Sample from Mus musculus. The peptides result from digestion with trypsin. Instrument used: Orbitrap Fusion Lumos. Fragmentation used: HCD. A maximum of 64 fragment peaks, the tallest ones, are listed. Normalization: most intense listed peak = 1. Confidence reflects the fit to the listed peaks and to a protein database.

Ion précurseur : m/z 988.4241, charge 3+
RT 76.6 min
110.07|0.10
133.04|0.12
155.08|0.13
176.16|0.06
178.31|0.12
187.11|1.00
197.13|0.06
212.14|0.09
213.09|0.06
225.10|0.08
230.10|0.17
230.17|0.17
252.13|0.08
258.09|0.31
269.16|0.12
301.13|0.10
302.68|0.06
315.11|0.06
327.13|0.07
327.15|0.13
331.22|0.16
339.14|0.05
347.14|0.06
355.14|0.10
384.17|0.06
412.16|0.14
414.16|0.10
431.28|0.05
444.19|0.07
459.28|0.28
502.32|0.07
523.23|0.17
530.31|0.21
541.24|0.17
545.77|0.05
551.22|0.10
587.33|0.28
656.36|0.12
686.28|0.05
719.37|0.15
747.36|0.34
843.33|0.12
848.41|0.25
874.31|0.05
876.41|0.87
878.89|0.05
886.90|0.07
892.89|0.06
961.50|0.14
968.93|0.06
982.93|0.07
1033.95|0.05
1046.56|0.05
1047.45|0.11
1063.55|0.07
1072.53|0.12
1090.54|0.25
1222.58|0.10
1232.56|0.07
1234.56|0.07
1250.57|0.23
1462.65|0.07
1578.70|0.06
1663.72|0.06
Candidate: (+229.16)-TQAGC(+57.02)EITC(+57.02)PDNSHYELC(+57.02)GPPC(+57.02)PA
Confidence: near certain, 99%
Modified residues: a TMT 6/10/11-plex tag on the N-terminus, carbamidomethylation on C5, carbamidomethylation on C9, carbamidomethylation on C18 and carbamidomethylation on C22; Molecular formula: C119[13C]4H188N33[15N]O43S4; Precursor error: -1.8 ppm; Intensity explained: 76%; Backbone bonds with an ion: 14 of 23; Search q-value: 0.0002; From protein: Mucin-2 (Fcgbp, E9Q9C6); Protein positions: 1522-1545; Neutral mass: 2962.250 Da; Termini: one end was not made by the enzyme; Order taken from the database: I7-T8, P10-D11, N12-S13, H14-G19, P23-A24
Assigned peaks:
y2: 187.11
y3: 347.14
y4: 444.19
y5: 541.24
b1: 331.22
b2: 459.28
b3: 530.31
b4: 587.33
b5: 747.36
b6: 876.41
b8: 1090.54
b9: 1250.57
b11: 1462.65
b13: 1663.72
b8-H2O: 1072.53
b9-H2O: 1232.56
a2: 431.28
a3: 502.32
a5: 719.37
a6: 848.41
a9: 1222.58
GP internal: 155.08
PD internal: 213.09
SH internal: 225.10
C(+57.02)P-CO internal: 230.10
GPP internal: 252.13
C(+57.02)P internal: 258.09
HY internal: 301.13
C(+57.02)GP internal: 315.11
PDN internal: 327.13
NSH internal: 339.14
PPC(+57.02) internal: 355.14
C(+57.02)GPP internal: 412.16
PDNS internal: 414.16
PDNSH internal: 551.22
imm(H): 110.07
imm(C(cam)): 133.04
intact tag: 230.17